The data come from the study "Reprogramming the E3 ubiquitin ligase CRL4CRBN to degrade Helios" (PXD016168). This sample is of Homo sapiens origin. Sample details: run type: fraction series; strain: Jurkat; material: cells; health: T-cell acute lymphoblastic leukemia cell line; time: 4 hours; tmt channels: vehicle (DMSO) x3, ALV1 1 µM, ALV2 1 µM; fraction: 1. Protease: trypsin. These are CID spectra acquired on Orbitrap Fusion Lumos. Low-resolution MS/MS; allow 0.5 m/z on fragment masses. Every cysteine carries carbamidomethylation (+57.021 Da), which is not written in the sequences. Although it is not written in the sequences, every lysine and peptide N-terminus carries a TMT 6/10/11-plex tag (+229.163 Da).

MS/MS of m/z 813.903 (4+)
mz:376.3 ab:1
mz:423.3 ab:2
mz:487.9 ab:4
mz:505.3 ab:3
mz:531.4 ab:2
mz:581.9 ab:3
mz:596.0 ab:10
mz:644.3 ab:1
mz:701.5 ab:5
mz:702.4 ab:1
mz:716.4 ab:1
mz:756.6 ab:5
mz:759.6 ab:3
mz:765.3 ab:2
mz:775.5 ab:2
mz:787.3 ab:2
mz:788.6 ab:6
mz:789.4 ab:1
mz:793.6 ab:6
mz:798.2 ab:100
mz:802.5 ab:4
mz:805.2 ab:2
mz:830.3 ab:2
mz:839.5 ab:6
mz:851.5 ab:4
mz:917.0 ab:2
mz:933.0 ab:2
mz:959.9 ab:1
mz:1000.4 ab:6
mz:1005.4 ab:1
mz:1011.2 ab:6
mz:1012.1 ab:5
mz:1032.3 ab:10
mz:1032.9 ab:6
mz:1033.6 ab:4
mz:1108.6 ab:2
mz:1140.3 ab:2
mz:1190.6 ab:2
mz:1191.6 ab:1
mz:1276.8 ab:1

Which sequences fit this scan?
{"EKEESEPTCEPSREEEM[Oxidation]PVEK": "99%"}

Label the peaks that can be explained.
y2 = 505.3, y4 = 701.5, y11++ = 788.6, y15++ = 1032.3, b6++ = 596.0, b10++ = 839.5, b15+++ = 759.6, b17+++ = 851.5, a5 = 1033.6, y4 isotope = 702.4